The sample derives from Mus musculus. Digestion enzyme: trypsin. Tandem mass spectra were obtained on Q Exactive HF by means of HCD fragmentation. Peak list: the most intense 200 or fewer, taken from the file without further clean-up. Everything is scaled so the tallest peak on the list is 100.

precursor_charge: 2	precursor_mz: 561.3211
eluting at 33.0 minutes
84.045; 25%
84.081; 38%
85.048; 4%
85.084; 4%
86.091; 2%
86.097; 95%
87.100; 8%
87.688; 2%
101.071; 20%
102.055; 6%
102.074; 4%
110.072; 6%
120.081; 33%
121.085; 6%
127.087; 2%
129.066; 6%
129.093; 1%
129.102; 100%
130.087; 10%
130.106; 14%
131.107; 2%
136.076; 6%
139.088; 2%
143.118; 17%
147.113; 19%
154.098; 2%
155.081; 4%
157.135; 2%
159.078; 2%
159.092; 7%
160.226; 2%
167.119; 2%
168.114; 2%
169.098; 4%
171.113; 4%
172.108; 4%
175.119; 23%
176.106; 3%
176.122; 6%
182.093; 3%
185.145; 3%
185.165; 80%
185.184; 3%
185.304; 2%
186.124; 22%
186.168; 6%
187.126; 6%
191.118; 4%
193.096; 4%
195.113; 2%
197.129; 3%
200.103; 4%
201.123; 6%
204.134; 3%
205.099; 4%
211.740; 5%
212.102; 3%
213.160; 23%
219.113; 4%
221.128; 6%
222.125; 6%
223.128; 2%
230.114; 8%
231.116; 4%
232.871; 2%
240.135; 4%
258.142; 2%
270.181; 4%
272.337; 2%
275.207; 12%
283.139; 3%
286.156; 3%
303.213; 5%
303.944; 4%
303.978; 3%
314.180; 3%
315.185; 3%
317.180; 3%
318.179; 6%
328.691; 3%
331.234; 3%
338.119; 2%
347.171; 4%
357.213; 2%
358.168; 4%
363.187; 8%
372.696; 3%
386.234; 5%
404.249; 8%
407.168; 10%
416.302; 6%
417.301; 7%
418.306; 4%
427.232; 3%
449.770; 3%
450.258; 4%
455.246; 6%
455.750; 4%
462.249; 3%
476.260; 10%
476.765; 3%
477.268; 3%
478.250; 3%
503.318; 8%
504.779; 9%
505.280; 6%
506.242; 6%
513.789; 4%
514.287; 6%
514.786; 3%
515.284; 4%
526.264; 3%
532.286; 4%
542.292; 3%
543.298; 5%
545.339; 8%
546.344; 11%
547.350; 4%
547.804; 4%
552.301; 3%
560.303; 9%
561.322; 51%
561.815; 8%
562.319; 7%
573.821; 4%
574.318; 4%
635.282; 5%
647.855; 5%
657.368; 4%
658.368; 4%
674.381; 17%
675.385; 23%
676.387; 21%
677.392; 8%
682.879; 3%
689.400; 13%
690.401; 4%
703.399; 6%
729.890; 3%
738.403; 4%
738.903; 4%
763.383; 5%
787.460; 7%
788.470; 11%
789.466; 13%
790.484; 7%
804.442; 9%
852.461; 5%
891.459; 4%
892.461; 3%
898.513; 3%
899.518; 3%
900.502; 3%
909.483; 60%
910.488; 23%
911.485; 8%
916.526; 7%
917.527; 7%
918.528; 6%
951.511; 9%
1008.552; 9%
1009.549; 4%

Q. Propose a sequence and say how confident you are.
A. IVGYWVEKK (high)

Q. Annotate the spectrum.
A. imm E-H2O (84.045), imm K-NH3 (84.081), imm E-H2O 13C (85.048), imm K-NH3 13C (85.084), imm L/I (86.097), imm L/I 13C (87.100), imm E (102.055), y1-H2O (129.102), y1-NH3 (130.087), y1-H2O 13C (130.106), imm Y (136.076), y1 (147.113), imm W (159.092), a2 (185.165), b2 (213.160), b3 (270.181), y2 (275.207), VEK internal (357.213), y3 (404.249), GYW internal (407.168), y7++ (455.246), y7++ 13C (455.750), y4 (503.318), y8++ (504.779), y8++ 13C (505.280), VGYW internal (506.242), precursor++ (561.322), y5 (689.400), y5 13C (690.401), y6 (852.461), y7 (909.483), y7 13C (910.488), y7 13C2 (911.485), y8 (1008.552), y8 13C (1009.549)

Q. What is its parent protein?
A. Titin (Ttn, A2ASS6), residues 30661 to 30669.